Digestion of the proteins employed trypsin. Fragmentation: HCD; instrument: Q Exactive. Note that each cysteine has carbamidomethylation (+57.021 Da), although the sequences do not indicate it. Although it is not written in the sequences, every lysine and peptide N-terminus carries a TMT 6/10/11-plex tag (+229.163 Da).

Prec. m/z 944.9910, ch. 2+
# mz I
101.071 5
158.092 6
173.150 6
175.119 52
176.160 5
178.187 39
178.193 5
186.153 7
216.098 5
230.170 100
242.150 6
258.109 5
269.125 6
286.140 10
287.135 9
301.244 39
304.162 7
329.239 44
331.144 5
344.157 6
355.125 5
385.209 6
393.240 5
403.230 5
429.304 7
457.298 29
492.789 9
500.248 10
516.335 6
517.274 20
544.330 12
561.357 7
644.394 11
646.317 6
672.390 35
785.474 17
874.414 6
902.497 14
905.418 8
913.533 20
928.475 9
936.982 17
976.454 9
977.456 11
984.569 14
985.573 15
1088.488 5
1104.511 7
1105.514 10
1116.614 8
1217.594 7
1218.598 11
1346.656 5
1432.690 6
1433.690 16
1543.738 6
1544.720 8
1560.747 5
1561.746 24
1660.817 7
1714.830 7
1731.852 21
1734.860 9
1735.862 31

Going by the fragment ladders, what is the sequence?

In neutral form, the 2+ precursor at m/z 944.9910 has a mass of 1887.967 Da.

The y-ion series, read from the C-terminus, with a start of 19.018 (water plus a proton):
y1 175.119: +156.101 = R
y2 304.162: +129.043 = E
y3 403.230: +99.068 = V
y4 517.274: +114.044 = N
y5 646.317: +129.043 = E
y7 905.418: +259.101 = tentatively C(+57.02) + V, or M + Q, order unknown
y8 976.454: +71.036 = A
y9 1104.511: +128.057 = Q
y10 1217.594: +113.083 = L/I
y12 1432.690: +215.096 = tentatively N + T, or Q + S, order unknown
y13 1560.747: +128.057 = Q
Mass difference, last y ion to MH+: 328.23 = V with the terminal +229.16

b series read N-terminus first; origin at a proton (1.007):
b1 329.239: +328.232 = V with the terminal +229.16
b2 457.298: +128.059 = Q
b3 544.330: +87.032 = S
b4 672.390: +128.060 = Q
b5 785.474: +113.084 = L/I
b6 913.533: +128.059 = Q
b7 984.569: +71.036 = A

Sequence with mass gaps: VQSQLQA{259.101}ENVER. I and L are not distinguished.

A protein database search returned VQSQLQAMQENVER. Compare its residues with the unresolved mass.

The gap of 259.101 is MQ, calculated 259.099.
Total: 1887.968 Da calculated, 1887.967 Da from the precursor.

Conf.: 99%
Explained peaks:
mz,ion
101.071,imm. Q
158.092,y1-NH3
175.119,y1
216.098,internal QS
230.170,cleaved tag
242.150,internal QL
258.109,internal QE
287.135,y2-NH3
301.244,a1
304.162,y2
329.239,b1
331.144,internal QAM
344.157,internal QSQ
403.230,y3
429.304,a2
457.298,b2
500.248,y4-NH3
516.335,a3
517.274,y4
544.330,b3
644.394,a4
646.317,y5
672.390,b4
785.474,b5
905.418,y7
913.533,b6
976.454,y8
977.456,y8 13C
984.569,b7
985.573,b7 13C
1104.511,y9
1217.594,y10
1432.690,y12
1560.747,y13